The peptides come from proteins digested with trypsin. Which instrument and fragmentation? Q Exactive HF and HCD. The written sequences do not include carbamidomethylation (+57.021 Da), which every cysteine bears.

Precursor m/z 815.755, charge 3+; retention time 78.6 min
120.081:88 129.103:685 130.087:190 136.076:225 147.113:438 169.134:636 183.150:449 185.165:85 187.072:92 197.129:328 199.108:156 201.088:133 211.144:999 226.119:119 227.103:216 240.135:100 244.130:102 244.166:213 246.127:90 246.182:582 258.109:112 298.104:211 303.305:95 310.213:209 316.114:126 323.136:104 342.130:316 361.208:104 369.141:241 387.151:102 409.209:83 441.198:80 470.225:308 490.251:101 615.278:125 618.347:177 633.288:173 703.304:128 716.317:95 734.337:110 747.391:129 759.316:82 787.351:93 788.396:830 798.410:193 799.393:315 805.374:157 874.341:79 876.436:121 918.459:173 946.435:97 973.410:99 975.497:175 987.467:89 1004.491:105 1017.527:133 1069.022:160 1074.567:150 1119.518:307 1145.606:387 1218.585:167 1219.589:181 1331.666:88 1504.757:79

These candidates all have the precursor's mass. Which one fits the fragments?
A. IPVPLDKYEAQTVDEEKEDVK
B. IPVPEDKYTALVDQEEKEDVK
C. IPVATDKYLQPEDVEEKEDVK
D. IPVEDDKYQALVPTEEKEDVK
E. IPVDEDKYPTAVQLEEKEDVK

Answer: B
Matched b and y fragment ions: 9 for A, 13 for B, 11 for C, 9 for D and 9 for E.

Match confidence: 0.99
Assigned peaks:
y1	147.113
y2	246.182
y3	361.208
y4	490.251
y5	618.347
y6	747.391
y7	876.436
y8	1004.491
y9	1119.518
y10	1218.585
y11	1331.666
b2	211.144
b3	310.213
y1-18	129.103
y1-17	130.087
y8-17	987.467
a2	183.150
internal-PED	342.130
internal-QEE-18	369.141
internal-QEE	387.151
internal-VPED	441.198
internal-PEDK	470.225
internal-PEDKY	633.288
internal-PEDKYT	734.337
immonium Y	136.076
y10 isotope	1219.589